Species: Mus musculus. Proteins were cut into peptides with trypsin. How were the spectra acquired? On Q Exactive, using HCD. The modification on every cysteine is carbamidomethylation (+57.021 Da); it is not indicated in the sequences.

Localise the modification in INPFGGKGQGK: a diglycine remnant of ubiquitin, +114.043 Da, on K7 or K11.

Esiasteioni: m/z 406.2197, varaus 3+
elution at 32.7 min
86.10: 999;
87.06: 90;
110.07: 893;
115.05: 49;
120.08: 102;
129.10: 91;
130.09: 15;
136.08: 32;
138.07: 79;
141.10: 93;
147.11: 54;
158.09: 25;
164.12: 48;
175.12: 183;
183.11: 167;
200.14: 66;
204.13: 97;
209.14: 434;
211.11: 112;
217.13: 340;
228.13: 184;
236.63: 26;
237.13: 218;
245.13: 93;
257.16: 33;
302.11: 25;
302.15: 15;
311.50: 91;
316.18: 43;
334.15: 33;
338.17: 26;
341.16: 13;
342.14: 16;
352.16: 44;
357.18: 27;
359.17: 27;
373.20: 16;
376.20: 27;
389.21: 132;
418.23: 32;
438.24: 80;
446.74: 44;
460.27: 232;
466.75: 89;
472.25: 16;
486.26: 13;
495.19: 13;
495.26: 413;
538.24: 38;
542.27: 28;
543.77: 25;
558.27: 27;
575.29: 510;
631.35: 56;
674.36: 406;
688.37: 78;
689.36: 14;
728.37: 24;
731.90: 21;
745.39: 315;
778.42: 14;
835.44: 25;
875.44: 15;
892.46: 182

The modification is on K7: INPFGGK(gg)GQGK. ion(s): y1 at 147.11, y2 at 204.13 and y4 at 389.21 | fits: K7 | does not fit: K11.

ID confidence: secure
Fragment ions:
- 86.10: Imm-L/I
- 87.06: Imm-N
- 120.08: Imm-F
- 129.10: y1-H2O
- 130.09: y1-NH3
- 147.11: y1
- 200.14: a2
- 204.13: y2
- 211.11: b2-NH3
- 228.13: b2
- 302.15: PFG internal
- 316.18: y5²⁺
- 359.17: NPF internal
- 373.20: y7²⁺
- 389.21: y4
- 446.74: y8²⁺
- 472.25: b4
- 495.26: y9²⁺
- 543.77: y10-NH3²⁺
- 631.35: y5
- 688.37: y6
- 728.37: y7-NH3
- 745.39: y7
- 875.44: y8-NH3
- 892.46: y8